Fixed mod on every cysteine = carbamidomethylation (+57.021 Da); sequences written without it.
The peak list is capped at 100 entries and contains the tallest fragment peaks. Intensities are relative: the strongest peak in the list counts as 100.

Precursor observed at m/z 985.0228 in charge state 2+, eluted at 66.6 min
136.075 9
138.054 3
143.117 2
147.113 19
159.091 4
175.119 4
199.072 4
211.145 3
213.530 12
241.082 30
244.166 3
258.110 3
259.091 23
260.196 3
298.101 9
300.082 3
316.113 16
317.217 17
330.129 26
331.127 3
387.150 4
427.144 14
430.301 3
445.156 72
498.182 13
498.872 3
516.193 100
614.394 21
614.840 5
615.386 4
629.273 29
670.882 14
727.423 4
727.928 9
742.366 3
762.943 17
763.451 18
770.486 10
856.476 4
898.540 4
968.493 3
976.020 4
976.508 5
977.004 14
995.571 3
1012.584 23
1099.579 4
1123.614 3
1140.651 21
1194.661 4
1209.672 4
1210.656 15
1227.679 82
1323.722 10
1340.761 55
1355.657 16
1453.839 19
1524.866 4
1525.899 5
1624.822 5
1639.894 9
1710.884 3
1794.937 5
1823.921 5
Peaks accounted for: 147.113 -> y1+; 260.196 -> y2+; 317.217 -> y3+; 430.301 -> y4+; 614.394 -> y6+; 770.486 -> y7+; 898.540 -> y8+; 1012.584 -> y9+; 1140.651 -> y10+; 1227.679 -> y11+; 1340.761 -> y12+; 670.882 -> y12++; 1453.839 -> y13+; 727.423 -> y13++; 1524.866 -> y14+; 762.943 -> y14++; 1639.894 -> y15+; 259.091 -> b2+; 330.129 -> b3+; 445.156 -> b4+; 516.193 -> b5+; 629.273 -> b6+; 742.366 -> b7+; 1355.657 -> b12+; 995.571 -> y9-NH3+; 1123.614 -> y10-NH3+; 1209.672 -> y11-H2O+; 1210.656 -> y11-NH3+; 1323.722 -> y12-NH3+; 241.082 -> b2-H2O+; 427.144 -> b4-H2O+; 498.182 -> b5-H2O+; 976.020 -> p-H2O++; 976.508 -> p-NH3++; 258.110 -> internal ADA; 298.101 -> internal EAD-H2O; 316.113 -> internal EAD; 387.150 -> internal EADA; 763.451 -> y14++ 13C
Top candidate: (ac)-SEADALLSQNQRPSIGLK
Assignment confidence: confident
Not ruled out: n/a
Mods: acetylation on the N-terminus; Elemental formula: C83H141N25O30; Monoisotopic mass: 1968.0276 Da; Precursor mass error: +1.7 ppm; Share of listed intensity explained: 86%; Bonds covered: 15 of 17; Source protein: Uncharacterized protein (DPMN_087999, A0A9D4QW14); Residues: 2-19; Organism: Dreissena polymorpha

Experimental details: Organism of origin: Dreissena polymorpha. Peptides were generated by digestion with trypsin. MS used: Q Exactive.